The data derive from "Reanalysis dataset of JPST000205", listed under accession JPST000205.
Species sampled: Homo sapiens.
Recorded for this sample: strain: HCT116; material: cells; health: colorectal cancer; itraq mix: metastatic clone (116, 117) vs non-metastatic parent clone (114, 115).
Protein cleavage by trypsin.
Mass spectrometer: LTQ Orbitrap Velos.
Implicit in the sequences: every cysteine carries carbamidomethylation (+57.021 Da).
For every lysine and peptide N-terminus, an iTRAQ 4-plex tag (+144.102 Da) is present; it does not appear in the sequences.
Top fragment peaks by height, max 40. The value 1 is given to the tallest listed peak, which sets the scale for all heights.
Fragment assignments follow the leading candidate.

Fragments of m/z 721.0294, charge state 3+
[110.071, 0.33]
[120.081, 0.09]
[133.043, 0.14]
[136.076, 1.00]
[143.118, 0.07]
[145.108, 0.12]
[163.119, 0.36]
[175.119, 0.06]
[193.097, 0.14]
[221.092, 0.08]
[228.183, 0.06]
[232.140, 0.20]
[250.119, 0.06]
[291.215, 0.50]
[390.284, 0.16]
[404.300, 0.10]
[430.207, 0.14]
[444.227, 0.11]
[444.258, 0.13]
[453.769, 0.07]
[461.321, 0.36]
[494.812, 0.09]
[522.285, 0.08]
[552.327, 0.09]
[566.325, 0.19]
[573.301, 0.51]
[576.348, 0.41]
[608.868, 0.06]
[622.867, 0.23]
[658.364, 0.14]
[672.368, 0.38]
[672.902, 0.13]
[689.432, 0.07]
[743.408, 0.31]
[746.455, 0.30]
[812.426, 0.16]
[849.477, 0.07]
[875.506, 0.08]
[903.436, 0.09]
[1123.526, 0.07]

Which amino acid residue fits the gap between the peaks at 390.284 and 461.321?
Delta = 71.037; match: alanine (A) (residue mass 71.037).

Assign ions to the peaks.
m/z 291.22: y1
m/z 390.28: y2
m/z 461.32: y3
m/z 576.35: y4
m/z 689.43: y5
m/z 746.46: y6
m/z 444.26: b3
m/z 573.30: b4
m/z 672.37: b5
m/z 743.41: b6
m/z 903.44: b7
m/z 1123.53: b9
m/z 193.10: int(YG-CO)
m/z 221.09: int(YG)
m/z 133.04: immonium C(cam)
m/z 136.08: immonium Y

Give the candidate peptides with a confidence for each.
{"ADIEVACYGYEGIDAVK": "99%"}

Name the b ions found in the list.
b3, b4, b5, b6, b7 and b9.

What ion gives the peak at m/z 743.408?
The peak at m/z 743.408 is b6: the first 6 residues (ADIEVA), charge 1+.